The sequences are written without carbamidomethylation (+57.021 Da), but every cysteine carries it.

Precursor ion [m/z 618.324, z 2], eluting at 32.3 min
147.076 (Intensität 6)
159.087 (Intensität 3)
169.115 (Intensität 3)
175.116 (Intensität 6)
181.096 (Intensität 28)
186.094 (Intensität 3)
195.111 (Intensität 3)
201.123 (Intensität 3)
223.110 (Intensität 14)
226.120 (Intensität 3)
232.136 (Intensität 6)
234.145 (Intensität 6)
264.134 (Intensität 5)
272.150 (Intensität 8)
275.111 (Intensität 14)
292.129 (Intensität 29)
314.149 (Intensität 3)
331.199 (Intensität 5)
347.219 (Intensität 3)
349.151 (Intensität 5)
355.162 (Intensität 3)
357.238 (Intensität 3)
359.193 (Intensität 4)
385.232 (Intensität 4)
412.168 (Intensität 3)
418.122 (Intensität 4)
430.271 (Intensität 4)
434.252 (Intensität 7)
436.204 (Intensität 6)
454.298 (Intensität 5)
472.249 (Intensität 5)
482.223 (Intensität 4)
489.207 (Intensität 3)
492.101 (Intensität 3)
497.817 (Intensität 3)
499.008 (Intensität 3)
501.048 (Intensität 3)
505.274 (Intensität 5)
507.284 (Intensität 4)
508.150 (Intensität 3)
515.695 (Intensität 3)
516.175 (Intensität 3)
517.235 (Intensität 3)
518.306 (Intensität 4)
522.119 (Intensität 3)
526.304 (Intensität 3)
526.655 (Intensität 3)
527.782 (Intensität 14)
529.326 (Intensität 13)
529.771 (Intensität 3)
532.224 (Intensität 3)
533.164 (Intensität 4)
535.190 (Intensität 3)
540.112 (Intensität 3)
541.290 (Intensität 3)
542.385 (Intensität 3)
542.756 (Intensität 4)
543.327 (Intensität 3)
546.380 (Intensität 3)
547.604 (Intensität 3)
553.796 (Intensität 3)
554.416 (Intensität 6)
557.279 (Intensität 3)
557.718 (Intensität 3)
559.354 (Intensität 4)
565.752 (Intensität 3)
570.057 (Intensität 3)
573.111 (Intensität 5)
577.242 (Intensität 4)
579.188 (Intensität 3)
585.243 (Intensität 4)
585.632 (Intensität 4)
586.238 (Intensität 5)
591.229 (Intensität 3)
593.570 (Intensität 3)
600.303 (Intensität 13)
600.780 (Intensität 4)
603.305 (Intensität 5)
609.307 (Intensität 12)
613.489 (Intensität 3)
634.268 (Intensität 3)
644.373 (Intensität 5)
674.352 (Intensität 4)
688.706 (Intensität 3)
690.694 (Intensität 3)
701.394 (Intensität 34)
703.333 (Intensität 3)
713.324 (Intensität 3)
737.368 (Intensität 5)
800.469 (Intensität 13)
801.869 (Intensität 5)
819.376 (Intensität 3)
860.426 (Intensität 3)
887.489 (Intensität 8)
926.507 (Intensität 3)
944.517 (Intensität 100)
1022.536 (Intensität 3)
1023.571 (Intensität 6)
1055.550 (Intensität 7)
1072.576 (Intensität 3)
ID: YQGSVGDVVVGR (99%)
Formula: C53H86N16O18; Organism: Toxoplasma gondii; Precursor neutral mass: 1234.633 Da; Order taken from the database: D7-G11
Interpreted peaks: [(175.116, "y(1)"), (644.373, "y(6)"), (701.394, "y(7)"), (800.469, "y(8)"), (887.489, "y(9)"), (944.517, "y(10)"), (1072.576, "y(11)"), (292.129, "b(2)"), (349.151, "b(3)"), (926.507, "y(10)-H2O"), (1055.550, "y(11)-NH3"), (527.782, "y(11)-H2O(2+)"), (517.235, "b(5)-H2O"), (264.134, "a(2)")]

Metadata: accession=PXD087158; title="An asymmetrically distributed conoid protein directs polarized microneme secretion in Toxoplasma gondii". The sample analysed here came from Toxoplasma gondii ME49. Sample conditions: extract: streptavidin enrichment of biotinylated proteins, in-gel tryptic digest. Protease for the digest: trypsin.